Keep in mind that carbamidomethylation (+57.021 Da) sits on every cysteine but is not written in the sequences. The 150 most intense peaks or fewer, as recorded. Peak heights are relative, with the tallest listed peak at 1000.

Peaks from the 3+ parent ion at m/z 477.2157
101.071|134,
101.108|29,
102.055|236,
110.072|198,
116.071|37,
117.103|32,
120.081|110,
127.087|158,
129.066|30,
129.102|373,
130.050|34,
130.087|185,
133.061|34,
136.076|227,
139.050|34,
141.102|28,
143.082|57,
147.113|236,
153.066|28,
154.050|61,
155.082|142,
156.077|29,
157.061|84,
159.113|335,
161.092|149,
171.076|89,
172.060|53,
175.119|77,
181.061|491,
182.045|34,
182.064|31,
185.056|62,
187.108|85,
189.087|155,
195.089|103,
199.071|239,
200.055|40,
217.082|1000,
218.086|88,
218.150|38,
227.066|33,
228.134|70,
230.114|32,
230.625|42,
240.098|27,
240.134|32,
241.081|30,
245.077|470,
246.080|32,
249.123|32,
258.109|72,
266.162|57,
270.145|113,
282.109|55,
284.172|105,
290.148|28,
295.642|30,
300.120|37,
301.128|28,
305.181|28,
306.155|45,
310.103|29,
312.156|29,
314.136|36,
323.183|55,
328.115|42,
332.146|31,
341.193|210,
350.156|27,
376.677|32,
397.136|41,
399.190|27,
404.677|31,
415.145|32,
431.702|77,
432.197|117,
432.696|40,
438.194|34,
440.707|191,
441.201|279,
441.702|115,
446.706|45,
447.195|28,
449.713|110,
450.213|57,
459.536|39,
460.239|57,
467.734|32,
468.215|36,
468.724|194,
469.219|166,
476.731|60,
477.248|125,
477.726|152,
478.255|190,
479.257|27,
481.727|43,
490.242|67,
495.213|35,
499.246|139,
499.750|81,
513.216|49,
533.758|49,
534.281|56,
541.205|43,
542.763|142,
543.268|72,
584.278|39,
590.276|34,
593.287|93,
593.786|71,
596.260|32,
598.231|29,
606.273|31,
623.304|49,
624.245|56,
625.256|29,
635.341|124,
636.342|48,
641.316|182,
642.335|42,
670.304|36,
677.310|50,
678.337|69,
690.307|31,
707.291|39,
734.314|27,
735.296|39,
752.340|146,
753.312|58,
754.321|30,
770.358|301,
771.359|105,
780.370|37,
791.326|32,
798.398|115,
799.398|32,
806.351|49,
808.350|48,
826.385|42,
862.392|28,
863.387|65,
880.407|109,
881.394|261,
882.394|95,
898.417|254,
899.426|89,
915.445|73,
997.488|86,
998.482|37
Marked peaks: 147.113 y1+ +K; 284.172 y2+ +H; 341.193 y3+ +G; 641.316 y5+ +YH; 770.358 y6+ +E; 898.417 y7+ +Q; 449.713 y7++; 997.488 y8+ +V; 499.246 y8++; 542.763 y9++ +S; 593.287 y10++ +T; 245.077 b2+ +DE; 129.102 y1-H2O+; 130.087 y1-NH3+; 266.162 y2-H2O+; 323.183 y3-H2O+; 460.239 y4-H2O+; 376.677 y6-H2O++; 880.407 y7-H2O+; 881.394 y7-NH3+; 440.707 y7-H2O++; 441.201 y7-NH3++; 490.242 y8-H2O++; 533.758 y9-H2O++; 584.278 y10-H2O++; 227.066 b2-H2O+; 328.115 b3-H2O+; 415.145 b4-H2O+; 217.082 a2+; 159.113 int. SV-CO; 161.092 int. TS-CO; 171.076 int. TS-H2O; 187.108 int. SV; 189.087 int. TS; 195.089 int. HG; 228.134 int. VQ; 230.114 int. QE-CO; 240.098 int. QE-H2O; 258.109 int. QE; 301.128 int. YH; 332.146 int. HGH; 495.213 int. YHGH; 101.071 imm(Q); 101.108 imm(K); 102.055 imm(E); 110.072 imm(H); 136.076 imm(Y); 218.086 a2+ 13C; 246.080 b2+ 13C; 441.702 y7-NH3++ 13C; 450.213 y7++ 13C; 499.750 y8++ 13C; 543.268 y9++ 13C; 593.786 y10++ 13C; 771.359 y6+ 13C; 882.394 y7-NH3+ 13C; 899.426 y7+ 13C
Putative IDs:
1. DETSVQEYHGHK - confident
Mods: none
Formula: C60H88N18O23
Theoretical neutral mass: 1428.6270 Da
Precursor error: -1.2 ppm
Bonds covered: 9 of 11
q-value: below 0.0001
Protein: Prolyl endopeptidase (Prep, Q9QUR6)
Residues: 12-23
Protein's organism: Mus musculus
Order taken from the database: D1-E2, Y8-H9

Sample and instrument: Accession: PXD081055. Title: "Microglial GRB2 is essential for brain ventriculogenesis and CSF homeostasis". The sample was taken from Mus musculus. Conditions of this sample: material: whole brain; genotype: wild type (Grb2 fl/fl control). The protein sample was treated with trypsin for digestion. The mass spectrometer used was Q Exactive Plus, with HCD as the fragmentation method.